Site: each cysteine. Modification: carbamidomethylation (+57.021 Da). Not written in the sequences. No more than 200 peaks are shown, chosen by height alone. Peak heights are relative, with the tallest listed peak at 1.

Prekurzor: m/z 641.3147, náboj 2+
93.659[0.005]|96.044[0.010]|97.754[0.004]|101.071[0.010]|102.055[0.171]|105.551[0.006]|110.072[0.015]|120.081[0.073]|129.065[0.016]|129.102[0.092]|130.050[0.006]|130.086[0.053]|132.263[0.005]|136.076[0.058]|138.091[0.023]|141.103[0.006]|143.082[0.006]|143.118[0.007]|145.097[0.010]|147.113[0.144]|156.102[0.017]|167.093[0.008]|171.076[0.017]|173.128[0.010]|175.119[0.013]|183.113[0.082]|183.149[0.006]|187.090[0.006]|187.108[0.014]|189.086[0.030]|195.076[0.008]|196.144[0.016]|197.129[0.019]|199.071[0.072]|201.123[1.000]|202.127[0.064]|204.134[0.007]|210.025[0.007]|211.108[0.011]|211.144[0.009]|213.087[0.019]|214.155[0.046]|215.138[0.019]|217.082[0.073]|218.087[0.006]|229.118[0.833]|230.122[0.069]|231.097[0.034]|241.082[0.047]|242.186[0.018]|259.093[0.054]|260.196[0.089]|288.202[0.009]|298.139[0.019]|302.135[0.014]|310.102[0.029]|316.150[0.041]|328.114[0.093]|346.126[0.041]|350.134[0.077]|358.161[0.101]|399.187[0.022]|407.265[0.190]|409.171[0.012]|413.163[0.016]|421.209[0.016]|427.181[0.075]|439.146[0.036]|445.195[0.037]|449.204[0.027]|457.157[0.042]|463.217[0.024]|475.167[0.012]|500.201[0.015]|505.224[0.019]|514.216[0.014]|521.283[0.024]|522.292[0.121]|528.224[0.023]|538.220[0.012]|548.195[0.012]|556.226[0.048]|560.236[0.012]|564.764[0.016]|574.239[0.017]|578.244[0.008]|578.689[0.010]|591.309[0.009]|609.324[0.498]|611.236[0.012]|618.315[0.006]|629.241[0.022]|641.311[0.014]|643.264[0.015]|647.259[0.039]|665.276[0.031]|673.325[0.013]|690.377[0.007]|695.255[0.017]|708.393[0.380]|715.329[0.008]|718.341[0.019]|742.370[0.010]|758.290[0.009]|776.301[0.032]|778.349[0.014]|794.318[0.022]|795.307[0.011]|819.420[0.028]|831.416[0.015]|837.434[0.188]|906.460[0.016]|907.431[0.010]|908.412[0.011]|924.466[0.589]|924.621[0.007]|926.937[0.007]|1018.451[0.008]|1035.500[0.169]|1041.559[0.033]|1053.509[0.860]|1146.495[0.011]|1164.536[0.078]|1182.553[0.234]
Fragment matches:
mz,ion
147.113,y1
260.196,y2
407.265,y3
522.292,y4
609.324,y5
708.393,y6
837.434,y7
924.466,y8
1053.509,y9
1182.553,y10
229.118,b2
358.161,b3
445.195,b4
574.239,b5
129.102,y1-H2O
130.086,y1-NH3
242.186,y2-H2O
591.309,y5-H2O
690.377,y6-H2O
819.420,y7-H2O
906.460,y8-H2O
907.431,y8-NH3
1035.500,y9-H2O
1164.536,y10-H2O
211.108,b2-H2O
427.181,b4-H2O
556.226,b5-H2O
201.123,a2
641.311,parent 2+
187.108,int VS
189.086,int ES-CO
199.071,int ES-H2O
217.082,int ES
231.097,int EE-CO
241.082,int EE-H2O
259.093,int EE
298.139,int SEV-H2O
302.135,int VSD
316.150,int SEV
328.114,int EES-H2O
346.126,int EES
350.134,int SDF
449.204,int VSDF
463.217,int SDFL
475.167,int EESE
102.055,imm(E)
120.081,imm(F)
202.127,a2 M+1
218.087,int ES M+1
230.122,b2 M+1
Candidate peptides:
* VEESEVSDFLK (high, 99%)
Modified residues: none
Chemical formula: C56H88N12O22
Calculated monoisotopic mass: 1280.6136 Da
Share of listed intensity explained: 85%
Bonds covered: 10 of 10

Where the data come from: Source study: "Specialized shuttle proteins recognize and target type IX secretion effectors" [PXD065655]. Derived from Flavobacterium johnsoniae. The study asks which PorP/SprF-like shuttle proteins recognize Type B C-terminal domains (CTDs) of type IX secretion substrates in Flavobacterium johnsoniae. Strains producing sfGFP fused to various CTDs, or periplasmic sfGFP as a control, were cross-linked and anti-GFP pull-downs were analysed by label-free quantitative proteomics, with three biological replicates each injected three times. Sample conditions: strain: CJ1827 (streptomycin-resistant derivative of ATCC 17061); material: cell lysate; medium: Casitone Yeast Extract (CYE); extract: anti-GFP co-immunoprecipitation after DSSO cross-linking. The protease here was trypsin. Data were collected on Q Exactive Plus. These are deconvoluted peaks, so an ion of higher charge, the precursor included, can appear at its 1+ m/z.